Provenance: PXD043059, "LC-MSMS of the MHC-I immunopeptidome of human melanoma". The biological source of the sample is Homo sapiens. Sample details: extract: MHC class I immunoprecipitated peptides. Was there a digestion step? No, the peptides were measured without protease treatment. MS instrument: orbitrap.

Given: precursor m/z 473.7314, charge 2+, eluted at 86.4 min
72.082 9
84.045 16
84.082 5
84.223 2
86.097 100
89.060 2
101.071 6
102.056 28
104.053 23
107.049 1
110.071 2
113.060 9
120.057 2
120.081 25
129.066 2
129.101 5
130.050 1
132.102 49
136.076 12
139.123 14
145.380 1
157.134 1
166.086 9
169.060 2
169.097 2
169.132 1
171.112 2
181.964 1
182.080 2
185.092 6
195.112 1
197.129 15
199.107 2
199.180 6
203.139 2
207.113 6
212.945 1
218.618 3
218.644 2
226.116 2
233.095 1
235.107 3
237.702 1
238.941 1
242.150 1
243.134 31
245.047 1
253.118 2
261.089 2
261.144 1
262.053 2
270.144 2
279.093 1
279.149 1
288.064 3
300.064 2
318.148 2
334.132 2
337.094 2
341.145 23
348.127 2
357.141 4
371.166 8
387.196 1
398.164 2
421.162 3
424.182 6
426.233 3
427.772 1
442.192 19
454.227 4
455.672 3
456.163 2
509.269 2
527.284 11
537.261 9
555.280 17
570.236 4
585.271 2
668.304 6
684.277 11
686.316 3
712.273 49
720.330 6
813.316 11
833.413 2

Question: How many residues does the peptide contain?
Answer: Residues: 9.

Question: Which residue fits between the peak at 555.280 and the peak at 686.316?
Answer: The residue mass of methionine (M) is 131.040, which matches the gap of 131.036.

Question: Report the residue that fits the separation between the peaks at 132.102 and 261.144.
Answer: They sit 129.042 apart, and that matches glutamate (E) (residue mass 129.043).

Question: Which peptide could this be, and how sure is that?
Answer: TPAGDIMEL (0.99)

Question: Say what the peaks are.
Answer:
immonium E-H2O 84.05
immonium L/I 86.10
internal AG-CO 101.07
immonium E 102.06
immonium M 104.05
internal AG 129.07
y1 132.10
internal PA 169.10
a2 171.11
b2 199.11
internal ME-CO 233.10
a3 242.15
y2-H2O 243.13
internal ME 261.09
y2 261.14
b3 270.14
internal PAGD 341.15
b5-H2O 424.18
b5 442.19
internal PAGDI 454.23
a6 527.28
b6-H2O 537.26
b6 555.28
internal PAGDIM 585.27
b7-H2O 668.30
b7 686.32

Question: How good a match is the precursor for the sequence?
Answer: Theoretical m/z = 473.7311, thus error = +0.5 ppm.